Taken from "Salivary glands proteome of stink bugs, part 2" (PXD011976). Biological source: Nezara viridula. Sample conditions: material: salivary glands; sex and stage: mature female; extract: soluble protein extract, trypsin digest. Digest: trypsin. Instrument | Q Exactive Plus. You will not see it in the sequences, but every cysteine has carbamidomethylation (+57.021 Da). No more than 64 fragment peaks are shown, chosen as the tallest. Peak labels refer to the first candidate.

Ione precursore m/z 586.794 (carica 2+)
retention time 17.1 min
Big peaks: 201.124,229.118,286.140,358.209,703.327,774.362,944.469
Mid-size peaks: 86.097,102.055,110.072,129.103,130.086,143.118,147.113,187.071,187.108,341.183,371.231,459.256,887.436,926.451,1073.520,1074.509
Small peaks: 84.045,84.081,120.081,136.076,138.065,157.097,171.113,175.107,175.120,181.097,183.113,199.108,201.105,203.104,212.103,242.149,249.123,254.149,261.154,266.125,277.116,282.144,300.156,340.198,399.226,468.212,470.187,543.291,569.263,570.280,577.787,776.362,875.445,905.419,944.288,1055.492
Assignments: 201.124 (a2), 944.469 (y9), 229.118 (b2), 774.362 (y7), 358.209 (y3), 286.140 (b3), 703.327 (y6), 459.256 (y4), 129.103 (y1-H2O), 1073.520 (y10), 371.231 (a4), 86.097 (L/I immonium), 102.055 (E immonium), 341.183 (y3-NH3), 147.113 (y1), 187.071 (int. EG), 143.118 (int. GL-CO), 130.086 (y1-NH3), 926.451 (y9-H2O), 171.113 (int. GL), 84.045 (E-H2O immonium), 212.103 (int. PN), 282.144 (int. EGL-H2O), 300.156 (int. EGL), 577.787 (prec-H2O++), 1055.492 (y10-H2O), 261.154 (y2), 181.097 (int. TP-H2O), 84.081 (K-NH3 immonium), 399.226 (b4), 340.198 (y3-H2O), 199.108 (int. TP), 242.149 (int. GLA)
What it could be:
* VEGLADETPNK | 0.99
Matched intensity: 86%; Bond coverage: 9 of 10; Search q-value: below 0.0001; Species: Nezara viridula; Neutral mass: 1171.573 Da